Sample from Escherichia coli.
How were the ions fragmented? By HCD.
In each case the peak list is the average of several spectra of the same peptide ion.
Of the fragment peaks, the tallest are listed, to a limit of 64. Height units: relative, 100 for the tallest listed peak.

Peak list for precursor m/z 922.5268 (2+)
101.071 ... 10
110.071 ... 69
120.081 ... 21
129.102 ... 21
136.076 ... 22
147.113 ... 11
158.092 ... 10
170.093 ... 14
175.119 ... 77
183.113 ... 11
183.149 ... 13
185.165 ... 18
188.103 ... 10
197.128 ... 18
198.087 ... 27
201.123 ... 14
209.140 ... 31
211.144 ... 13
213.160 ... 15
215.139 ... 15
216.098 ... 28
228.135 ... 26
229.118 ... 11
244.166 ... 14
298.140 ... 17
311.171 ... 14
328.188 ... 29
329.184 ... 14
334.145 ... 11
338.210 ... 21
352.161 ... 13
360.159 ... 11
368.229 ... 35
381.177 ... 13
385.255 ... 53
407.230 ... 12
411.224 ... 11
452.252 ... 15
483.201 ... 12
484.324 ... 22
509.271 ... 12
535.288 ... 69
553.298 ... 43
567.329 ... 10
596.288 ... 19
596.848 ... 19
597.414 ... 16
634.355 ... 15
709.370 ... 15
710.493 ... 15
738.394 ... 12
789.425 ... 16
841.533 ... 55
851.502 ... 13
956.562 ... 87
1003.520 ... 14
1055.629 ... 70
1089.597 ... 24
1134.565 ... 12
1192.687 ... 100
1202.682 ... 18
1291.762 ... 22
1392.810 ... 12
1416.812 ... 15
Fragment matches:
110.071	H immonium
158.092	y1-NH3
175.119	y1
183.113	internal TV-H2O
183.149	internal PL-CO
185.165	internal IV-CO
188.103	internal NT-CO
197.128	a2
198.087	internal NT-H2O
201.123	internal TV
211.144	internal PL
213.160	internal IV
216.098	internal NT
228.135	internal IN
311.171	internal INT-H2O
329.184	internal INT
338.210	b3
352.161	internal HVD
360.159	internal DML
368.229	y3-NH3
385.255	y3
452.252	b4
483.201	internal HVDM
484.324	y4
535.288	b5-H2O
553.298	b5
596.848	y10 2+
597.414	y5
634.355	b6-H2O
710.493	y6
789.425	b7
841.533	y7
956.562	y8
1003.520	b9
1055.629	y9
1134.565	b10
1192.687	y10
1291.762	y11
1392.810	y12
What it could be:
1) Q[Gln->pyro-Glu]LINTVHVDMLIVPLR - 99%
Mods: cyclisation to pyroglutamate on Q1; Elemental formula: C84H142N22O22S; Calculated monoisotopic mass: 1843.0390 Da; Intensity explained: 74%; Protein match: Universal stress protein A (uspA, P0AED0); Protein positions: 125-140; Protein's organism: Escherichia coli; Order not fixed by the main ion series: Q1-I3, P14-L15